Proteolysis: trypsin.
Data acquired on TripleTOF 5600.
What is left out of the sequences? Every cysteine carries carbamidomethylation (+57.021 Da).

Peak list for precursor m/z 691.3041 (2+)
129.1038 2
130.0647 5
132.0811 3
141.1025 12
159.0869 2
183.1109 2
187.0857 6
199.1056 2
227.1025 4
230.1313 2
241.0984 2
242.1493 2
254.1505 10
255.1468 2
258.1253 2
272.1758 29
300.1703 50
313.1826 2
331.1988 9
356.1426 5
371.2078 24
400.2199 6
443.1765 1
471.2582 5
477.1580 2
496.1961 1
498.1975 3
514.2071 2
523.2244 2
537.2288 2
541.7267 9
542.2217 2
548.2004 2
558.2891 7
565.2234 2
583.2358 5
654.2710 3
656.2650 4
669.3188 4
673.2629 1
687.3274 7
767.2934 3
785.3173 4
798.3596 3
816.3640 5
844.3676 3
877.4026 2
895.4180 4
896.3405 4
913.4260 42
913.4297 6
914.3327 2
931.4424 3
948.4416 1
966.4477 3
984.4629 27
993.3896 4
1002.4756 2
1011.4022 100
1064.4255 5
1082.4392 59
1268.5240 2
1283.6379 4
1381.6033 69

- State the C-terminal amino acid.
  Lysine, symbol K.

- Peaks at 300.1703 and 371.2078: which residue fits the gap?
  The residue matching the gap of 71.0375 is alanine (A), residue mass 71.0371.

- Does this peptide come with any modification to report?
  Yes, it has phosphorylation on S9.

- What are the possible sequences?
  #1 LWAPEESAS(+79.97)PSK, very likely, 95%

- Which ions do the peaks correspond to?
  y1-H2O 129.1038
int. PE-CO 199.1056
int. PE 227.1025
int. WA 258.1253
a2 272.1758
b2 300.1703
y3-H2O 313.1826
y3 331.1988
int. PEE 356.1426
b3 371.2078
y4-H3PO4 400.2199
int. PEES 443.1765
y5-H3PO4 471.2582
y4 498.1975
y10^2+ 541.7267
y6-H3PO4 558.2891
y6 656.2650
y7-H3PO4 687.3274
y7-H2O 767.2934
y7 785.3173
y8-H3PO4 816.3640
y8-H2O 896.3405
y9-H3PO4 913.4260
y8 914.3327
y10-H3PO4 984.4629
y9-H2O 993.3896
y9 1011.4022
y10-H2O 1064.4255
y10 1082.4392
y11 1268.5240
parent 1381.6033

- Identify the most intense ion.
  Ion: y9. m/z: 1011.4022. Corresponds to the last 9 residues (PEESASPSK), charge 1+.

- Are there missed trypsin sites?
  There are none.

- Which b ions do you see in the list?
  b2 and b3.

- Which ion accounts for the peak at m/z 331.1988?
  The ion y3 accounts for m/z 331.1988: the last 3 residues (PSK), charge 1+.